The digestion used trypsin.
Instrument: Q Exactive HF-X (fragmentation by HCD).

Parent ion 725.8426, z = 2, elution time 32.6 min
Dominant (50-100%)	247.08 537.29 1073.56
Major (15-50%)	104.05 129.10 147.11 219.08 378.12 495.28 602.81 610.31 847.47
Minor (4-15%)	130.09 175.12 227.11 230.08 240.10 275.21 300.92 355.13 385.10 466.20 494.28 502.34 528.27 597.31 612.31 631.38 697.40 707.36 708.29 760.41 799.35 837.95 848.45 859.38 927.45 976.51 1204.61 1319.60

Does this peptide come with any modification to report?
No, nothing to report.

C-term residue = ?
That is lysine (K).

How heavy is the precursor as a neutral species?
Multiplying (m/z − 1.00728) by 2 gives a neutral mass of 1449.671 Da.

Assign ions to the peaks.
247.08 → b2
1073.56 → y9
537.29 → y9²⁺
104.05 → imm(M)
602.81 → y10²⁺
847.47 → y7
129.10 → y1-H2O
219.08 → a2
378.12 → b3
147.11 → y1
976.51 → y8
227.11 → internal PE
1204.61 → y10
275.21 → y2
130.09 → y1-NH3
502.34 → y4

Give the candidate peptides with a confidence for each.
#1 MDMPESEENLKK, probability 99%

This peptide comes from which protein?
GTPase Obg (obgE, A0A2R7ZZN9, Carnobacterium divergens), residues 286 to 297.